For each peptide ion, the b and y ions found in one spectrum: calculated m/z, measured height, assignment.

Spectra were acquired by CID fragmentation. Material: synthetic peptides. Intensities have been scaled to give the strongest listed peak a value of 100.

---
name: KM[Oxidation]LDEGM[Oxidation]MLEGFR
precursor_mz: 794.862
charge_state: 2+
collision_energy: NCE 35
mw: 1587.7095
data:
  - [276.138, 2, "b2"]
  - [322.187, 1, "y2"]
  - [379.209, 11, "y3"]
  - [389.222, 1, "b3"]
  - [419.178, 1, "b7²⁺"]
  - [450.209, 1, "y7²⁺"]
  - [504.249, 13, "b4"]
  - [508.251, 5, "y4"]
  - [541.240, 1, "b9²⁺"]
  - [543.241, 2, "y9²⁺"]
  - [600.755, 1, "y10²⁺"]
  - [605.761, 3, "b10²⁺"]
  - [621.336, 6, "y5"]
  - [633.291, 6, "b5"]
  - [634.272, 2, "b11²⁺"]
  - [657.297, 1, "y11²⁺"]
  - [690.313, 4, "b6"]
  - [707.806, 1, "b12²⁺"]
  - [730.815, 100, "y12²⁺"]
  - [752.376, 4, "y6"]
  - [837.348, 1, "b7"]
  - [899.411, 5, "y7"]
  - [956.433, 17, "y8"]
  - [968.389, 2, "b8"]
  - [1081.473, 2, "b9"]
  - [1085.475, 24, "y9"]
  - [1200.502, 14, "y10"]
  - [1210.515, 6, "b10"]
  - [1267.537, 1, "b11"]
  - [1313.586, 13, "y11"]
  - [1414.605, 4, "b12"]
  - [1460.622, 7, "y12"]

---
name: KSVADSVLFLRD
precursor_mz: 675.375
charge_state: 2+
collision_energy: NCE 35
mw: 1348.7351
data:
  - [216.134, 3, "b2"]
  - [290.146, 8, "y2"]
  - [315.203, 5, "b3"]
  - [344.187, 2, "b7²⁺"]
  - [386.240, 10, "b4"]
  - [403.230, 14, "y3"]
  - [425.245, 2, "y7²⁺"]
  - [474.263, 2, "b9²⁺"]
  - [501.267, 34, "b5"]
  - [518.277, 3, "y9²⁺"]
  - [550.298, 47, "y4"]
  - [588.299, 6, "b6"]
  - [608.856, 66, "b11²⁺"]
  - [611.327, 8, "y11²⁺"]
  - [663.382, 55, "y5"]
  - [687.367, 10, "b7"]
  - [762.451, 23, "y6"]
  - [800.451, 19, "b8"]
  - [849.483, 100, "y7"]
  - [947.520, 22, "b9"]
  - [964.510, 58, "y8"]
  - [1035.547, 67, "y9"]
  - [1060.604, 9, "b10"]
  - [1134.615, 43, "y10"]
  - [1216.705, 1, "b11"]
  - [1221.647, 89, "y11"]

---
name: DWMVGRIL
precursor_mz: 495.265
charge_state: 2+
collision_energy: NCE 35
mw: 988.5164
data:
  - [245.186, 7, "y2"]
  - [279.192, 1, "y5²⁺"]
  - [302.114, 1, "b2"]
  - [373.176, 57, "b6²⁺"]
  - [401.287, 2, "y3"]
  - [433.154, 2, "b3"]
  - [437.752, 100, "y7²⁺"]
  - [458.309, 4, "y4"]
  - [532.222, 1, "b4"]
  - [557.377, 1, "y5"]
  - [589.244, 1, "b5"]
  - [688.417, 1, "y6"]
  - [745.345, 16, "b6"]
  - [858.429, 5, "b7"]
  - [874.497, 1, "y7"]

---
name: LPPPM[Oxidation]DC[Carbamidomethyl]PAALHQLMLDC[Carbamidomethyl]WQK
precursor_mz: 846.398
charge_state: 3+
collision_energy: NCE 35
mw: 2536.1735
data:
  - [308.197, 1, "b3"]
  - [311.144, 1, "y4²⁺"]
  - [405.250, 1, "b4"]
  - [425.200, 1, "y6²⁺"]
  - [461.251, 2, "y3"]
  - [547.262, 1, "y8²⁺"]
  - [552.285, 3, "b5"]
  - [611.291, 1, "y9²⁺"]
  - [621.281, 8, "y4"]
  - [658.810, 8, "b12²⁺"]
  - [667.312, 9, "b6"]
  - [679.821, 6, "y10²⁺"]
  - [722.839, 14, "b13²⁺"]
  - [736.308, 10, "y5"]
  - [736.363, 10, "y11²⁺"]
  - [779.381, 11, "b14²⁺"]
  - [807.400, 4, "y13²⁺"]
  - [827.343, 6, "b7"]
  - [849.392, 1, "y6"]
  - [901.444, 5, "b16²⁺"]
  - [924.395, 3, "b8"]
  - [935.942, 8, "y15²⁺"]
  - [958.957, 10, "b17²⁺"]
  - [980.433, 9, "y7"]
  - [993.455, 6, "y16²⁺"]
  - [995.432, 3, "b9"]
  - [1038.972, 4, "b18²⁺"]
  - [1066.470, 4, "b10"]
  - [1093.517, 9, "y8"]
  - [1115.499, 15, "y18²⁺"]
  - [1132.012, 23, "b19²⁺"]
  - [1164.026, 100, "y19²⁺"]
  - [1179.554, 8, "b11"]
  - [1196.041, 3, "b20²⁺"]
  - [1212.552, 3, "y20²⁺"]
  - [1221.575, 7, "y9"]
  - [1316.613, 2, "b12"]
  - [1358.634, 2, "y10"]
  - [1444.671, 2, "b13"]
  - [1471.719, 1, "y11"]
  - [1542.756, 1, "y12"]
  - [1710.845, 1, "y14"]
  - [1870.876, 1, "y15"]

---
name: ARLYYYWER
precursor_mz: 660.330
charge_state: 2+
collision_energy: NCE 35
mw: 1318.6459
data:
  - [228.146, 12, "b2"]
  - [304.162, 5, "y2"]
  - [327.156, 3, "y4²⁺"]
  - [334.182, 1, "b5²⁺"]
  - [341.230, 4, "b3"]
  - [415.713, 2, "b6²⁺"]
  - [490.219, 20, "y6²⁺"]
  - [490.241, 20, "y3"]
  - [504.293, 16, "b4"]
  - [508.753, 2, "b7²⁺"]
  - [573.274, 2, "b8²⁺"]
  - [624.812, 7, "y8²⁺"]
  - [653.304, 26, "y4"]
  - [667.356, 14, "b5"]
  - [816.367, 55, "y5"]
  - [830.420, 50, "b6"]
  - [979.431, 52, "y6"]
  - [1016.499, 38, "b7"]
  - [1092.515, 70, "y7"]
  - [1145.542, 100, "b8"]

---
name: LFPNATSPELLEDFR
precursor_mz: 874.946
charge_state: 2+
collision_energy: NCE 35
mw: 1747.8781
data:
  - [261.160, 1, "b2"]
  - [322.187, 3, "y2"]
  - [358.213, 1, "b3"]
  - [437.214, 1, "y3"]
  - [472.255, 1, "b4"]
  - [509.764, 1, "y8²⁺"]
  - [543.293, 1, "b5"]
  - [553.280, 1, "y9²⁺"]
  - [566.257, 2, "y4"]
  - [639.322, 1, "y11²⁺"]
  - [644.340, 2, "b6"]
  - [679.341, 1, "y5"]
  - [696.344, 1, "y12²⁺"]
  - [731.372, 2, "b7"]
  - [744.870, 100, "y13²⁺"]
  - [792.425, 1, "y6"]
  - [818.404, 2, "y14²⁺"]
  - [828.425, 1, "b8"]
  - [921.468, 1, "y7"]
  - [957.468, 1, "b9"]
  - [1018.520, 9, "y8"]
  - [1070.552, 1, "b10"]
  - [1105.552, 6, "y9"]
  - [1183.636, 1, "b11"]
  - [1206.600, 5, "y10"]
  - [1277.637, 2, "y11"]
  - [1312.678, 1, "b12"]
  - [1391.680, 1, "y12"]
  - [1427.705, 1, "b13"]
  - [1488.733, 2, "y13"]
  - [1574.774, 1, "b14"]

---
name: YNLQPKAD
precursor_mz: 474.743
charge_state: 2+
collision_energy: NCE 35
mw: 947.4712
data:
  - [134.045, 1, "y1"]
  - [205.082, 3, "y2"]
  - [278.114, 53, "b2"]
  - [333.177, 2, "y3"]
  - [336.190, 3, "y6²⁺"]
  - [372.706, 1, "b6²⁺"]
  - [391.198, 28, "b3"]
  - [393.211, 1, "y7²⁺"]
  - [408.224, 9, "b7²⁺"]
  - [430.230, 100, "y4"]
  - [519.256, 33, "b4"]
  - [558.288, 22, "y5"]
  - [616.309, 1, "b5"]
  - [671.372, 51, "y6"]
  - [744.404, 3, "b6"]
  - [785.415, 4, "y7"]
  - [815.441, 5, "b7"]

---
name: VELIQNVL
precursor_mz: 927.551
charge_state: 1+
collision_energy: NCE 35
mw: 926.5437
data:
  - [342.202, 6, "b3"]
  - [345.213, 1, "y3"]
  - [455.286, 13, "b4"]
  - [473.272, 13, "y4"]
  - [583.345, 10, "b5"]
  - [586.356, 6, "y5"]
  - [697.388, 20, "b6"]
  - [699.440, 6, "y6"]
  - [796.456, 100, "b7"]
  - [828.483, 1, "y7"]

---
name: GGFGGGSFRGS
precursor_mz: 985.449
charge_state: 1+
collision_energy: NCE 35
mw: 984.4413
data:
  - [319.140, 2, "b4"]
  - [319.172, 2, "y3"]
  - [376.162, 1, "b5"]
  - [433.183, 3, "b6"]
  - [466.241, 9, "y4"]
  - [520.215, 3, "b7"]
  - [553.273, 3, "y5"]
  - [610.294, 6, "y6"]
  - [667.283, 13, "b8"]
  - [667.316, 13, "y7"]
  - [724.337, 12, "y8"]
  - [823.385, 100, "b9"]
  - [871.406, 12, "y9"]
  - [880.406, 45, "b10"]
  - [928.427, 4, "y10"]

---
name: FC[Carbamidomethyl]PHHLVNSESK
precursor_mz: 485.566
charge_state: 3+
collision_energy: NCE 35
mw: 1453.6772
data:
  - [147.113, 1, "y1"]
  - [182.097, 1, "y3²⁺"]
  - [234.145, 7, "y2"]
  - [271.613, 1, "b4²⁺"]
  - [308.106, 23, "b2"]
  - [332.169, 1, "y6²⁺"]
  - [340.142, 2, "b5²⁺"]
  - [363.187, 1, "y3"]
  - [388.711, 1, "y7²⁺"]
  - [396.684, 4, "b6²⁺"]
  - [405.159, 1, "b3"]
  - [446.218, 4, "b7²⁺"]
  - [450.219, 2, "y4"]
  - [457.241, 7, "y8²⁺"]
  - [503.240, 2, "b8²⁺"]
  - [525.770, 6, "y9²⁺"]
  - [542.218, 2, "b4"]
  - [546.756, 1, "b9²⁺"]
  - [564.262, 4, "y5"]
  - [574.296, 100, "y10²⁺"]
  - [611.277, 16, "b10²⁺"]
  - [654.312, 8, "y11²⁺"]
  - [654.793, 8, "b11²⁺"]
  - [663.331, 5, "y6"]
  - [679.277, 1, "b5"]
  - [776.415, 4, "y7"]
  - [792.361, 1, "b6"]
  - [891.429, 1, "b7"]
  - [913.474, 8, "y8"]
  - [1005.472, 1, "b8"]
  - [1050.533, 1, "y9"]